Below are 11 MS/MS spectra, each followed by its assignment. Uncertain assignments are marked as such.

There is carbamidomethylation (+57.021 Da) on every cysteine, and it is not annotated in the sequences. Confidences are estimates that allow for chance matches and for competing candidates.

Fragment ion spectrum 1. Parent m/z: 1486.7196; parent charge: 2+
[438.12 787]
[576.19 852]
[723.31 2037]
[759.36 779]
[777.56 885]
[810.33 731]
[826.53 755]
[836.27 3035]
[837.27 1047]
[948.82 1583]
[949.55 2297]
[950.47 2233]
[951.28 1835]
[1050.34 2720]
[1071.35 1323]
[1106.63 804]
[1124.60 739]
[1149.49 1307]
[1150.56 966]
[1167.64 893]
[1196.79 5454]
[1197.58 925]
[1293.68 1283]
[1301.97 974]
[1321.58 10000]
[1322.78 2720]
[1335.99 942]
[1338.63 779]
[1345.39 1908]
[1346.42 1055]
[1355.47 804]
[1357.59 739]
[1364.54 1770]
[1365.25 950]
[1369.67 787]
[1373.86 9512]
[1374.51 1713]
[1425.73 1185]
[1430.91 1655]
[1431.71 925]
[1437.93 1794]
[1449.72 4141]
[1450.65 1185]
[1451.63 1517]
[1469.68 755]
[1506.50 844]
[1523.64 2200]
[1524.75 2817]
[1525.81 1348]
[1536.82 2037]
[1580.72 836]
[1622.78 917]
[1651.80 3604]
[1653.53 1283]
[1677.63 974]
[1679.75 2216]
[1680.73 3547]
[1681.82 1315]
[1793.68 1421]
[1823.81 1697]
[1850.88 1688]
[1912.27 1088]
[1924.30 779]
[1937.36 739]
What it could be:
1. LLGPAEPVGDSSGLGVSDGDVVDLEEGSSSK, confident
Modified residues: none
Chemical formula: C124H202N32O52
Theoretical neutral mass: 2971.4146 Da
Observed mass: 2971.425 Da
Assignments:
y6-H2O: 576.19
y7: 723.31
b8-H2O: 759.36
b8: 777.56
y8: 836.27
y8 isotope: 837.27
b10: 949.55
y10: 1050.34
y11: 1149.49
y11 isotope: 1150.56
y25++: 1196.79
b14: 1293.68
y13: 1321.58
y28++: 1345.39
y29++: 1373.86
b16: 1449.72
b16 isotope: 1450.65
y15: 1523.64
b17: 1536.82
y16: 1622.78
b18: 1651.80
y17: 1679.75
b20: 1823.81

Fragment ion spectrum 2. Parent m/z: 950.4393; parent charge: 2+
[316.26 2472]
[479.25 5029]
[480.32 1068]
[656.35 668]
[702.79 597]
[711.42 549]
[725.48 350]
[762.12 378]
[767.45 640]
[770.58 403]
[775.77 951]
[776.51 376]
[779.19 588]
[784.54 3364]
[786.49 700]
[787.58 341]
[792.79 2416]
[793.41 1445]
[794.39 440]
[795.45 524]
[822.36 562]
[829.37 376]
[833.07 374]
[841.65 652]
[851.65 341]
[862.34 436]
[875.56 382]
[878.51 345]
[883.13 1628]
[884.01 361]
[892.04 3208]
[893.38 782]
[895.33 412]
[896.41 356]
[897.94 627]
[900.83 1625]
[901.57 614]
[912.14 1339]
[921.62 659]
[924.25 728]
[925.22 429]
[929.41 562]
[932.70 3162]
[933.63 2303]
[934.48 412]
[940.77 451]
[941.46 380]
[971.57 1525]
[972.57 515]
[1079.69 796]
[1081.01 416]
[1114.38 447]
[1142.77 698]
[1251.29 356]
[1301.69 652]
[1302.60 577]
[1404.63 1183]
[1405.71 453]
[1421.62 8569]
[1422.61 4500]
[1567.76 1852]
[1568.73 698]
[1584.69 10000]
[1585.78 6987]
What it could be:
1. NQNNQCGIANHAVYPTV, confident
Modified residues: only the fixed ones
Chemical formula: C79H122N26O27S
Theoretical neutral mass: 1898.8693 Da
Observed mass: 1898.864 Da
Assignments:
y3: 316.26
y4: 479.25
y4 isotope: 480.32
y7: 786.49
y7 isotope: 787.58
b14++: 792.79
b16-H2O++: 883.13
b16++: 892.04
y8: 900.83
b8: 929.41
precursor-H2O++: 941.46
y9: 971.57
b10: 1114.38
y12: 1301.69
y12 isotope: 1302.60
b13-NH3: 1404.63
b13-NH3 isotope: 1405.71
b13: 1421.62
b13 isotope: 1422.61
b14-NH3: 1567.76
b14-NH3 isotope: 1568.73
b14: 1584.69
b14 isotope: 1585.78

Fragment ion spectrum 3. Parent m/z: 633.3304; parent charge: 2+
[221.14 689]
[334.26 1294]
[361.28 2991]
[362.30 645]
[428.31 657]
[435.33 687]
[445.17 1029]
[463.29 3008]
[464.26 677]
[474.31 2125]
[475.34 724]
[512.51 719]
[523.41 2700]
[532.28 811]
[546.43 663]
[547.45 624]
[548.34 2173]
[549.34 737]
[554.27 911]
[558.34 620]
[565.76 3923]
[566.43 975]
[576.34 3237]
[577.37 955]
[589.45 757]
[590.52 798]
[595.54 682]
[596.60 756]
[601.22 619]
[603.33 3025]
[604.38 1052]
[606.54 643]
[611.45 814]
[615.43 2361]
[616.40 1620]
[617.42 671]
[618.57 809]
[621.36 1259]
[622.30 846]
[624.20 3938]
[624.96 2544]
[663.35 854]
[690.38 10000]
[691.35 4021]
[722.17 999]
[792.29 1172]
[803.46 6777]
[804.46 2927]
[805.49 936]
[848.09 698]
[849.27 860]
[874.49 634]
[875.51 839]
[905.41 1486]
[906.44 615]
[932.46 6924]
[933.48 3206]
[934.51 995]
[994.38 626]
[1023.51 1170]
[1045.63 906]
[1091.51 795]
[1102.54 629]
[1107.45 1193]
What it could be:
1. YGIELSEIWR, confident
Modified residues: none
Chemical formula: C59H88N14O17
Theoretical neutral mass: 1264.6452 Da
Observed mass: 1264.646 Da
Assignments:
b2: 221.14
b3: 334.26
y2: 361.28
y2 isotope: 362.30
a4: 435.33
b4-H2O: 445.17
b4: 463.29
b4 isotope: 464.26
y3: 474.31
y3 isotope: 475.34
y8++: 523.41
a5: 548.34
b5-H2O: 558.34
b5: 576.34
b5 isotope: 577.37
y4: 603.33
y4 isotope: 604.38
precursor-H2O++: 624.20
b6: 663.35
y5: 690.38
y5 isotope: 691.35
b7: 792.29
y6: 803.46
y6 isotope: 804.46
b8: 905.41
b8 isotope: 906.44
y7: 932.46
y7 isotope: 933.48
y8: 1045.63
b9: 1091.51
y9: 1102.54

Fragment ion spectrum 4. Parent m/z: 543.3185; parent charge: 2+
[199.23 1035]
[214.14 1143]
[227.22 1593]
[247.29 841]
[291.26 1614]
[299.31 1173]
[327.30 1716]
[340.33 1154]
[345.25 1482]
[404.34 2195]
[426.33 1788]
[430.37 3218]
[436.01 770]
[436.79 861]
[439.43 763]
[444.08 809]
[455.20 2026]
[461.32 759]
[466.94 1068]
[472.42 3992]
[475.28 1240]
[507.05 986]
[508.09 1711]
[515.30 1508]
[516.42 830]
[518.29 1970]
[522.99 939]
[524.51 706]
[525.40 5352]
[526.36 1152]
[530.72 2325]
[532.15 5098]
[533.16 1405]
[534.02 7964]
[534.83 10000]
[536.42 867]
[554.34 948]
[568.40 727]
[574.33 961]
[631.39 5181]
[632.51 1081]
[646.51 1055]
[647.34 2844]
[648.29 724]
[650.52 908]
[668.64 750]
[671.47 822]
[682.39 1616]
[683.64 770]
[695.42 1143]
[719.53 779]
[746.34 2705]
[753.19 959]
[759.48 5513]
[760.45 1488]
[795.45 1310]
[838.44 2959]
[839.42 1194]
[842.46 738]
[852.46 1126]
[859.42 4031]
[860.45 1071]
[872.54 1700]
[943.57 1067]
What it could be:
1. AAALQVQLGSK, confident
Modified residues: none
Chemical formula: C47H84N14O15
Theoretical neutral mass: 1084.6241 Da
Source protein: Alpha-soluble NSF attachment protein (CGI_10011129, K1P541)
Observed mass: 1084.622 Da
Assignments:
b3: 214.14
y3: 291.26
a4: 299.31
b4: 327.30
y4: 404.34
y8++: 436.79
b5: 455.20
y9++: 472.42
y10++: 508.09
y5-NH3: 515.30
y5: 532.15
y5 isotope: 533.16
precursor-H2O++: 534.02
b6-H2O: 536.42
b6: 554.34
y6: 631.39
y6 isotope: 632.51
b7: 682.39
y7: 759.48
y7 isotope: 760.45
b8: 795.45
b9: 852.46
y8: 872.54
y9: 943.57

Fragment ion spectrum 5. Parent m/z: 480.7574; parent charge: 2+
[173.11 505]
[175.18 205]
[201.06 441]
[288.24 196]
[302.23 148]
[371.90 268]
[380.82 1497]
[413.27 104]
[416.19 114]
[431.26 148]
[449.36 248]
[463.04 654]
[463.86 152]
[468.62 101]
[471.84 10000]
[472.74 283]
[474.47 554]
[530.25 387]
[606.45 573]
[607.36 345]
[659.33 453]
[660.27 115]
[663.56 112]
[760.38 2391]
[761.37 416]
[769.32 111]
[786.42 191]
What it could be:
1. SLTENQIR, confident
Modified residues: none
Chemical formula: C39H69N13O15
Theoretical neutral mass: 959.5036 Da
Observed mass: 959.500 Da
Assignments:
a2: 173.11
y1: 175.18
b2: 201.06
y2: 288.24
y6++: 380.82
b4: 431.26
precursor-H2O++: 471.84
y4: 530.25
y5: 659.33
y5 isotope: 660.27
y6: 760.38
y6 isotope: 761.37
b7: 786.42

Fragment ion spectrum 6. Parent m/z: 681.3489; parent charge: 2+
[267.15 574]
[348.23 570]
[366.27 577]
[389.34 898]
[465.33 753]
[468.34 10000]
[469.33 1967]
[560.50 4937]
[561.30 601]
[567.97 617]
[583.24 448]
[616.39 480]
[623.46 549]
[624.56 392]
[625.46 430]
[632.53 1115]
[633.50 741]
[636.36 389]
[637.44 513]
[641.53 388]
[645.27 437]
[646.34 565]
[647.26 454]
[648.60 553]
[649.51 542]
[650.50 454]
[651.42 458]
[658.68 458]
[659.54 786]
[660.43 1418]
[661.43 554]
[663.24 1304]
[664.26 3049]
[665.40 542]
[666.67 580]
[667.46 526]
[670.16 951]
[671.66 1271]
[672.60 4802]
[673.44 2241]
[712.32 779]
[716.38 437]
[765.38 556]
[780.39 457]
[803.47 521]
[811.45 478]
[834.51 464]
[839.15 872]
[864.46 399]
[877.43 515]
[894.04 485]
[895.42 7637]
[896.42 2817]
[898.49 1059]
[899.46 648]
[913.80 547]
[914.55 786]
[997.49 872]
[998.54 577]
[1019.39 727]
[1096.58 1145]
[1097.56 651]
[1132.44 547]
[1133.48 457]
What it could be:
1. TKLSELEEQER, probable
Modified residues: none
Chemical formula: C56H96N16O23
Theoretical neutral mass: 1360.6834 Da
Observed mass: 1360.683 Da
Assignments:
precursor-H2O++: 672.60
y6: 803.47
y7-H2O: 914.55
y8: 1019.39
y9: 1132.44
y9 isotope: 1133.48

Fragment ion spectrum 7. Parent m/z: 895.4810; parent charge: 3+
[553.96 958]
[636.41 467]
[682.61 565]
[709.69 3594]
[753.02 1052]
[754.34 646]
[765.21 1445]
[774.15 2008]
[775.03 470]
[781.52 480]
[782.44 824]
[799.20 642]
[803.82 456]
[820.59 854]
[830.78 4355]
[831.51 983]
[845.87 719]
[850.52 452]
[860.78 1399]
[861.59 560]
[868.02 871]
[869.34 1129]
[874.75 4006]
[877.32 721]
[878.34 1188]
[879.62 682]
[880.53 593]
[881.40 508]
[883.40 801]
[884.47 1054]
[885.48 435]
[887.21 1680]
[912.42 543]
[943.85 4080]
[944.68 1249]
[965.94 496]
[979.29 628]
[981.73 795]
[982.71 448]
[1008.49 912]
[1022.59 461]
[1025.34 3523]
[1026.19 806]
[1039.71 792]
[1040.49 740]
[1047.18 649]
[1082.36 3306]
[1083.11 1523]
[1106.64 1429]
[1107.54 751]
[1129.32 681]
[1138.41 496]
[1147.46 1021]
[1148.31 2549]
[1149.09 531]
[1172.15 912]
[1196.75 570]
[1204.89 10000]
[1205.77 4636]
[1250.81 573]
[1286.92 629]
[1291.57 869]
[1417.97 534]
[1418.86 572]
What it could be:
1. LYNMNYLILEPLTPYTDILEKK, probable
Modified residues: none
Chemical formula: C126H198N26O36S
Theoretical neutral mass: 2683.4183 Da
Observed mass: 2683.421 Da
Assignments:
y9++ or y14+++: 553.96
b5: 636.41
y12++: 709.69
y13++: 774.15
b6-NH3: 782.44
b6: 799.20
y14++: 830.78
a7: 884.47
y15++: 887.21
b7: 912.42
y16++: 943.85
b8-NH3: 1008.49
y17++ or b8: 1025.34
y18++: 1082.36
y9: 1106.64
y9 isotope: 1107.54
y19++: 1147.46
y20++: 1204.89
y12: 1417.97
y12 isotope: 1418.86

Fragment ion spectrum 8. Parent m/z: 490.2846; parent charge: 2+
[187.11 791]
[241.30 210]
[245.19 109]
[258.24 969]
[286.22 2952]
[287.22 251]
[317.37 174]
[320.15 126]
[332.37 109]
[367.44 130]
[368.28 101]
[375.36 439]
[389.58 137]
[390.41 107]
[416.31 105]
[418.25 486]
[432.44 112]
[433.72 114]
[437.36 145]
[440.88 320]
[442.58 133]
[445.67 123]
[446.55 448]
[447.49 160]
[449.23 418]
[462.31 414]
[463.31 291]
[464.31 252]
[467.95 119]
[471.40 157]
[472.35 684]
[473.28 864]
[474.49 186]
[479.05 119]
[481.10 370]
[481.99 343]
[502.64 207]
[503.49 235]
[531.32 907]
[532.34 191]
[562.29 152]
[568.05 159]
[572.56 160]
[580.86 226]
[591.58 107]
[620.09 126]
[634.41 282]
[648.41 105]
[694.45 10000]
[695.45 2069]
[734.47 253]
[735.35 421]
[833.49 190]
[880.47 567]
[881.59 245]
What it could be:
1. VWYLTGLK, confident
Modified residues: none
Chemical formula: C49H74N10O11
Theoretical neutral mass: 978.5539 Da
Observed mass: 978.555 Da
Assignments:
a2: 258.24
b2: 286.22
y4: 418.25
y7++: 440.88
b3: 449.23
y5: 531.32
y5 isotope: 532.34
y6: 694.45
y6 isotope: 695.45
y7: 880.47
y7 isotope: 881.59

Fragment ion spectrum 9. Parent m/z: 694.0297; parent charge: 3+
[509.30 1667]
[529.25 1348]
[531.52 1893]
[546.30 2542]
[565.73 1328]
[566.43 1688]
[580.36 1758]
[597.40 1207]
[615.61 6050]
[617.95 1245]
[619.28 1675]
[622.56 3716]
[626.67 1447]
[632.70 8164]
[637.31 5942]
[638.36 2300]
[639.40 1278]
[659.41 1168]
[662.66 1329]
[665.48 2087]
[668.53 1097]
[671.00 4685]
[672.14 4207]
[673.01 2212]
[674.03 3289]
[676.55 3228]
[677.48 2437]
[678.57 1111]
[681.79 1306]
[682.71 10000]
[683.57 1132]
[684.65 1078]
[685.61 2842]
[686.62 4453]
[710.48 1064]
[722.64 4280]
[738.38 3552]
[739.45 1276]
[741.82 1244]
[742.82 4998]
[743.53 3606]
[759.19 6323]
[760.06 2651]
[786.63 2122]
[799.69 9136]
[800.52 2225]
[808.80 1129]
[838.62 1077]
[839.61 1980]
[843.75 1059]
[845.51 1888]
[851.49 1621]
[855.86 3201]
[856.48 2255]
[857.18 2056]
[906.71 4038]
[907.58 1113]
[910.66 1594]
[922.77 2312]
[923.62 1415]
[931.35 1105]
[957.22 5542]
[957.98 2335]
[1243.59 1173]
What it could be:
1. FANNVGIDSVLVLTGANTM(+15.99)K, probable
Modified residues: oxidation on M19
Chemical formula: C90H150N24O30S
Theoretical neutral mass: 2079.0670 Da
Source protein: Phosphoglycolate phosphatase (CGI_10000993, K1PLM9)
Observed mass: 2079.067 Da
Assignments:
y4: 509.30
b5-NH3: 529.25
b5: 546.30
b11++: 565.73
y5: 580.36
b12++: 615.61
y6-H2O: 619.28
y6: 637.31
y6 isotope: 638.36
y13++: 682.71
b14++: 722.64
y7: 738.38
b16++: 786.63
b17++: 843.75
y8: 851.49

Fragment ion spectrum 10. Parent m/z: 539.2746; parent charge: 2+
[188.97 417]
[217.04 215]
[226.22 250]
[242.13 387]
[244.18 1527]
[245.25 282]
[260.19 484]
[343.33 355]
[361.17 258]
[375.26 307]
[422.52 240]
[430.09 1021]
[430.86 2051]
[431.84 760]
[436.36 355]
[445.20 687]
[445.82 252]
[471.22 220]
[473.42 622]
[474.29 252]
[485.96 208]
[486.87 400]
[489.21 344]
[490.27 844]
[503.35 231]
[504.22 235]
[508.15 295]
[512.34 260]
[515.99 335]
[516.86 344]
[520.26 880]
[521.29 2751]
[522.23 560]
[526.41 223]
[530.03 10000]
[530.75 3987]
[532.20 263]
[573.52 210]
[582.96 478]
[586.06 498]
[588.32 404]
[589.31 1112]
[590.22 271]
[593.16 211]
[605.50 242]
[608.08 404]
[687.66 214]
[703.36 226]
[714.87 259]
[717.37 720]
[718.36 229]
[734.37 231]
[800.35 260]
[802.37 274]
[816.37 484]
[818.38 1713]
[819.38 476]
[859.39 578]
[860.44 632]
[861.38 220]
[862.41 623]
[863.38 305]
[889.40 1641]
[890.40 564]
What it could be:
1. STATQVDDLK, confident
Modified residues: none
Chemical formula: C44H76N12O19
Theoretical neutral mass: 1076.5350 Da
Observed mass: 1076.535 Da
Assignments:
b4: 361.17
y3: 375.26
b5-H2O: 471.22
b5: 489.21
y4: 490.27
precursor-H2O++: 530.03
b6: 588.32
y5: 589.31
y5 isotope: 590.22
b7: 703.36
y6: 717.37
y6 isotope: 718.36
y7 or b8: 818.38
y8: 889.40
y8 isotope: 890.40

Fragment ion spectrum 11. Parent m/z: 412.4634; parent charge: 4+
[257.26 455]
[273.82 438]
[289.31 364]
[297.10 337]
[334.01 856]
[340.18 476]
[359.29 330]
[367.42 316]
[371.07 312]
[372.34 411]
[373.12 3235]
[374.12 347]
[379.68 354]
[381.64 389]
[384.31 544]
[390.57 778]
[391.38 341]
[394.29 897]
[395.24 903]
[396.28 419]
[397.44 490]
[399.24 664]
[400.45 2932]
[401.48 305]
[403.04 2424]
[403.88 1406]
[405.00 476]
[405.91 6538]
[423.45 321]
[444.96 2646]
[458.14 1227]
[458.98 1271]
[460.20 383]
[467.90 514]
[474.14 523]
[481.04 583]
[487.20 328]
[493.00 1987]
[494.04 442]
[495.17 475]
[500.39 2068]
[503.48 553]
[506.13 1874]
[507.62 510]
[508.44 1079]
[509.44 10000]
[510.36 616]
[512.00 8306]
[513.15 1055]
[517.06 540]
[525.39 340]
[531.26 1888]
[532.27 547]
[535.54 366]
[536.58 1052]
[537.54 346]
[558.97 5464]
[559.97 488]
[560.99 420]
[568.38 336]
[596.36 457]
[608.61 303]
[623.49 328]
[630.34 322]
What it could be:
1. SISNEVNQLSADLTR, possible
Observed mass: 1645.824 Da
Assignments:
b7++: 373.12
y9-H2O++: 500.39
y9++: 509.44
b5: 531.26
b5 isotope: 532.27
y10++: 558.97
b6: 630.34

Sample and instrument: The biological material was derived from Magallana gigas. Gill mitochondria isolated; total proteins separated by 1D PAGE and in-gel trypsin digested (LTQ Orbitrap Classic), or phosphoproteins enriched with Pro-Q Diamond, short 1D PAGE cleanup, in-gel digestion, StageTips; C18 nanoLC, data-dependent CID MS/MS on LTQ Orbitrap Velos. Enzyme used for proteolysis: trypsin. Expect fragment mass errors of up to 0.5 m/z.